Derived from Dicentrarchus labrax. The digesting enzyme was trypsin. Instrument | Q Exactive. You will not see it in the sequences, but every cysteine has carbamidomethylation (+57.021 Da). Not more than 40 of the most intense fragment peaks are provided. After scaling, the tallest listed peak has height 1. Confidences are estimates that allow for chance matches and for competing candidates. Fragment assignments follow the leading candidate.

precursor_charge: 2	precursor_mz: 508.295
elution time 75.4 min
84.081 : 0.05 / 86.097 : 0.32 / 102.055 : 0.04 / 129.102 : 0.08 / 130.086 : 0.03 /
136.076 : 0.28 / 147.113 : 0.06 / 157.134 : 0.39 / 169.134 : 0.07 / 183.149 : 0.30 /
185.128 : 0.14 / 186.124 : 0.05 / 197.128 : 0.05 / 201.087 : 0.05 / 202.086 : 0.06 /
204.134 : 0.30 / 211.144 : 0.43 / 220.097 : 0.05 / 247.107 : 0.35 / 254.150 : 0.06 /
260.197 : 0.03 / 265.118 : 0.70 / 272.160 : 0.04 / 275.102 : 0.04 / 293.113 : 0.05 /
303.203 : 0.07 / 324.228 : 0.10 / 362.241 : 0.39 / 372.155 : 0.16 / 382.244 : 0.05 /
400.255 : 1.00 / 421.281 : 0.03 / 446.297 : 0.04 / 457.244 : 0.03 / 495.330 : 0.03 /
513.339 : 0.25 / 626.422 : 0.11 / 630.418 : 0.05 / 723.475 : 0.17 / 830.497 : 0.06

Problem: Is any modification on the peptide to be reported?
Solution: No, none to report.

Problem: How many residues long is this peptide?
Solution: Length: 9 residues.

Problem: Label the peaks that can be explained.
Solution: Imm-K-NH3 (84.08) | Imm-L/I (86.10) | a1+ (102.06) | y1-H2O+ (129.10) | y1-NH3+ (130.09) | Imm-Y (136.08) | y1+ (147.11) | int. PV-CO (169.13) | int. PL-CO (183.15) | y2-H2O+ (186.12) | int. PV (197.13) | y2+ (204.13) | int. PL (211.14) | int. PVG (254.15) | a2+ (265.12) | b2-H2O+ (275.10) | b2+ (293.11) | y3+ (303.20) | int. PLI (324.23) | y7++ (362.24) | b3-H2O+ (372.16) | y4-H2O+ (382.24) | y4+ (400.26) | int. PLIP (421.28) | y5+ (513.34) | y6+ (626.42) | y7+ (723.48)

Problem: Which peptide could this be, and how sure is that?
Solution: EYPLIPVGK
Confidence in the match: 99%
Other contenders: -

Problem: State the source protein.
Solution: Catalase (cat, A0A8C4IF59), residues 307 to 315; the same sequence is also encoded elsewhere (other genes: 1).

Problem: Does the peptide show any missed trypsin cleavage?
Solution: No site was missed.

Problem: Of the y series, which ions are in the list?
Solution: y1, y2, y3, y4, y5, y6 and y7.